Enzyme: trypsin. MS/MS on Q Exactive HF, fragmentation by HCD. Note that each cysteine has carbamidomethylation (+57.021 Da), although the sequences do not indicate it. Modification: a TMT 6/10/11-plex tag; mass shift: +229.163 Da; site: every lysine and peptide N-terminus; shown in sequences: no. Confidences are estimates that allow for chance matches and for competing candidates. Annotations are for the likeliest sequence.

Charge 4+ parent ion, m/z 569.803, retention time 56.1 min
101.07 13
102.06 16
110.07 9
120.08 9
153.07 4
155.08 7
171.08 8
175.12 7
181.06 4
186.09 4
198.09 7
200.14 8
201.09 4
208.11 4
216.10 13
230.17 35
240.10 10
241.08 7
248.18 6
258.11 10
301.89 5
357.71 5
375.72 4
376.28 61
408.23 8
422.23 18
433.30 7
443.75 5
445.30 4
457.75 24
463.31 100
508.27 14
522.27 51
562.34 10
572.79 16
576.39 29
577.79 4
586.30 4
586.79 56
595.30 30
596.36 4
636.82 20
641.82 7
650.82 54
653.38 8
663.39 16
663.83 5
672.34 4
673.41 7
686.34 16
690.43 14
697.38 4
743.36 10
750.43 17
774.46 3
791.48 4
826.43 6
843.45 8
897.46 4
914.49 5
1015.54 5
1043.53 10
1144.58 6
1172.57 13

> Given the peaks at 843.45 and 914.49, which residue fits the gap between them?
Peak-to-peak difference 71.04; matches alanine (A), residue mass 71.04.

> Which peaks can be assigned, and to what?
ion	m/z
immonium Q	101.07
immonium E	102.06
int. AN	186.09
int. NT-18	198.09
int. AE	201.09
int. NT	216.10
intact tag	230.17
int. EQ-18	240.10
int. EQ	258.11
b(4)^2	357.71
y(1)	376.28
b(5)^2	422.23
y(2)-18	445.30
b(6)^2	457.75
y(2)	463.31
b(7)^2	522.27
y(3)	576.39
b(8)-18^2	577.79
b(8)^2	586.79
b(9)-18^2	641.82
b(9)^2	650.82
y(4)-17	673.41
b(10)^2	686.34
y(4)	690.43
b(4)-17	697.38
b(11)^2	743.36
y(5)-17	774.46
y(5)	791.48
b(5)-17	826.43
b(5)	843.45
b(6)-17	897.46
b(6)	914.49
a(7)	1015.54
b(7)	1043.53
a(8)	1144.58
b(8)	1172.57

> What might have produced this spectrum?
RQAEEAEEQANTNLSK (firm, 99%)

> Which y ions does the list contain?
y1, y2, y3, y4 and y5.

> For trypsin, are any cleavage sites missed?
Uncut after R1; total 1.